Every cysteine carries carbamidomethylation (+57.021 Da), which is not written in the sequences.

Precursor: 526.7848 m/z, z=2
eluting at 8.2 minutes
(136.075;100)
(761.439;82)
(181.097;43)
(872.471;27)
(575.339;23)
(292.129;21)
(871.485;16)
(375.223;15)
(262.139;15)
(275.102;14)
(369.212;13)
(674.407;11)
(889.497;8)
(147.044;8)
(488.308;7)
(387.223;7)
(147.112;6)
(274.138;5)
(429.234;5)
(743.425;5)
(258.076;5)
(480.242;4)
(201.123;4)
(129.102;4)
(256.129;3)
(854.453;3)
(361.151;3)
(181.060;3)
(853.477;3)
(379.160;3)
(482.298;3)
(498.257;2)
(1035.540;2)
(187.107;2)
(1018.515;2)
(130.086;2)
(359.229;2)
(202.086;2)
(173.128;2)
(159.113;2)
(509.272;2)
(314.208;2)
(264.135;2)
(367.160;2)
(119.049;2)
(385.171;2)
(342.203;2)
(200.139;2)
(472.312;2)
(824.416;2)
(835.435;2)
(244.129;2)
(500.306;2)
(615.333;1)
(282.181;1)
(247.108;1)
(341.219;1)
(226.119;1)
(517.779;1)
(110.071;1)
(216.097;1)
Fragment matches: y1 = 147.112, y2 = 262.139, y3 = 375.223, y4 = 488.308, y5 = 575.339, y6 = 674.407, y7 = 761.439, y8 = 889.497, b2 = 292.129, b3 = 379.160, y1-18 = 129.102, y1-17 = 130.086, y2-18 = 244.129, y7-18 = 743.425, y8-18 = 871.485, y8-17 = 872.471, b2-17 = 275.102, b3-18 = 361.151, a2 = 264.135, precursor-18^2 = 517.779, int(SV-28) = 159.113, int(SL-28) = 173.128, int(SV) = 187.107, int(SL) = 201.123, int(QS) = 216.097, int(SVS-18) = 256.129, int(SVS) = 274.138, int(SLL) = 314.208, int(LLD) = 342.203, int(SVSL) = 387.223, int(SLLD) = 429.234, immonium Y = 136.075
Potential peptides:
#1 YQSVSLLDK, near certain
Mods: none; Calculated monoisotopic mass: 1051.5550 Da; Mass error: +0.1 ppm; Matched intensity: 77%; Backbone bonds with an ion: 8 of 8; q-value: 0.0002; Order not fixed by the main ion series: none

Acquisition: Recorded for this sample: material: cells. enzyme=trypsin. For these measurements the instrument was Orbitrap Fusion Lumos.